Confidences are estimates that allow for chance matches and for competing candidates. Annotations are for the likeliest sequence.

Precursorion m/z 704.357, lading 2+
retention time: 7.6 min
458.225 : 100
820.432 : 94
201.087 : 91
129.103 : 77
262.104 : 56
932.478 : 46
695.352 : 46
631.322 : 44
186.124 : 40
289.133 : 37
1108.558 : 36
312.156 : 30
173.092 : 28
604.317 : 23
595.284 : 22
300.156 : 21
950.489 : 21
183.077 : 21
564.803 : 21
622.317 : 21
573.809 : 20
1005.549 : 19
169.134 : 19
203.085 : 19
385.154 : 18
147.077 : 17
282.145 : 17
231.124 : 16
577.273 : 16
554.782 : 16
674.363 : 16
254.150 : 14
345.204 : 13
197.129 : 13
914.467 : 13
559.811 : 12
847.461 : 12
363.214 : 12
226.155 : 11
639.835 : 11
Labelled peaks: 147.077 is y1, 169.134 is internal PV-CO, 173.092 is a2, 183.077 is b2-H2O, 186.124 is internal GK, 197.129 is internal PV, 201.087 is b2, 203.085 is internal VC, 226.155 is internal KP, 262.104 is y2, 282.145 is b3-H2O, 289.133 is internal CGK, 300.156 is b3, 312.156 is internal PVD, 363.214 is internal PKH, 385.154 is b4-H2O, 458.225 is y4, 554.782 is y10++, 564.803 is b11-H2O++, 573.809 is b11++, 577.273 is y5-H2O, 595.284 is y5, 604.317 is y11++, 622.317 is b12-H2O++, 631.322 is b12++, 639.835 is y12++, 674.363 is internal PKHPVD, 695.352 is precursor-H2O++, 820.432 is y7, 932.478 is b9-H2O, 950.489 is b9, 1005.549 is y9, 1108.558 is y10
Candidates:
- EAVCGKPKHPVDQ (almost certain, 99%)
Intensity explained: 87%
Backbone bonds with an ion: 9 of 12
Source protein: Haptoglobin (Hp, Q61646)
Species: Mus musculus
Observed mass: 1406.699 Da

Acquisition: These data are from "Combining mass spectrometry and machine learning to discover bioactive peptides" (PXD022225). The sample is from Mus musculus. Heat-stabilized tissue extracted with 0.5% acetic acid or 6 M urea, 10 kDa MWCO filtration, C8 StageTips, no reduction/alkylation; nano-LC C18 160 min gradient on Q Exactive/QE HF, top6 HCD DDA. Undigested sample; no protease applied. Ion dissociation was performed by HCD.